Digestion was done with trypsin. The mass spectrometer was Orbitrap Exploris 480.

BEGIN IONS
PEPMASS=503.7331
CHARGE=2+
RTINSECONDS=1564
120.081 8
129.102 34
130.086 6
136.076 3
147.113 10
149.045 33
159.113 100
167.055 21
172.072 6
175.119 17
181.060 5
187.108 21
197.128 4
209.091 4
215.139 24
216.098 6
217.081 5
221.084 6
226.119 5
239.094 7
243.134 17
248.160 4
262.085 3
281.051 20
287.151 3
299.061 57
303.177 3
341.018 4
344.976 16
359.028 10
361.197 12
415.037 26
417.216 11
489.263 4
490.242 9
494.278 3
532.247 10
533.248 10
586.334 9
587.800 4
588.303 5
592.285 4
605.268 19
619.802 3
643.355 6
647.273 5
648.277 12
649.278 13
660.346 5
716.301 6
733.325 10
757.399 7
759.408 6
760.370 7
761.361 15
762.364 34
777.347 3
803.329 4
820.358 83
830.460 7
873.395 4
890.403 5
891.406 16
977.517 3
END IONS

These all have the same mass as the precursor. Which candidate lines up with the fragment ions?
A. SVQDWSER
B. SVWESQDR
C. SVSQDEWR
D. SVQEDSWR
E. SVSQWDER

The peptide is SVSQDEWR (C).

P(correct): 0.99
Assigned peaks: {"159.113": "a(2)", "175.119": "y(1)", "187.108": "b(2)", "361.197": "y(2)", "490.242": "y(3)", "605.268": "y(4)", "716.301": "y(5)-NH3", "733.325": "y(5)", "803.329": "y(6)-NH3", "820.358": "y(6)"}